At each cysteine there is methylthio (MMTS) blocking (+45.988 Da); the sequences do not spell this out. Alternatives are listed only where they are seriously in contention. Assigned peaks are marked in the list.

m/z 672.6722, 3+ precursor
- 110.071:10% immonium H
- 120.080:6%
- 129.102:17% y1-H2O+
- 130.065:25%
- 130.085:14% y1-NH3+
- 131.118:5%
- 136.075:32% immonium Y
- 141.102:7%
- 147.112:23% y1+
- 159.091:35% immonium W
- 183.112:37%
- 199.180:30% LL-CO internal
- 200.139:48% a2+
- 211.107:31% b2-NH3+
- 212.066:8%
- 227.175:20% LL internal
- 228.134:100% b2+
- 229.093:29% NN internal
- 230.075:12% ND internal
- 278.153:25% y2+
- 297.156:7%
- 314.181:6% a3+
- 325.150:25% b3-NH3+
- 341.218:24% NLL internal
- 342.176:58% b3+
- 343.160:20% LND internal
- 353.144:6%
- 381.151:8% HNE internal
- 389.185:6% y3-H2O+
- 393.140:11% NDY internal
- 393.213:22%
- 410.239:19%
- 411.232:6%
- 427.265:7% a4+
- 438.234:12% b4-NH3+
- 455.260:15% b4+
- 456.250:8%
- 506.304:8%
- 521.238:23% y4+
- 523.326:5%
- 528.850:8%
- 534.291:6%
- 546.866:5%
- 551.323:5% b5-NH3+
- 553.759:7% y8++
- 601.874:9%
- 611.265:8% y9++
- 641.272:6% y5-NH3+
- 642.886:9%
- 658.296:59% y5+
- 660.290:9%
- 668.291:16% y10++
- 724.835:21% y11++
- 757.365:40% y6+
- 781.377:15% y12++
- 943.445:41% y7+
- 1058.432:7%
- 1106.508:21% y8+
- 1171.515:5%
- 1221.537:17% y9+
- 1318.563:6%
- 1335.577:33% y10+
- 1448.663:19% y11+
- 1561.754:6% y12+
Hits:
1. LNNLLLNDYWVHNEMK	0.99
Mods: none; Calculated monoisotopic mass: 2014.9935 Da; Intensity explained: 80%; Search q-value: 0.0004; Source protein: LINE-1 retrotransposable element ORF2 protein (O00370); Position in protein: 252-267

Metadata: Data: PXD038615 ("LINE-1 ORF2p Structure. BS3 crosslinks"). The sample was taken from Homo sapiens. Peptides were generated by digestion with trypsin. Acquisition: HCD on Orbitrap Exploris 480.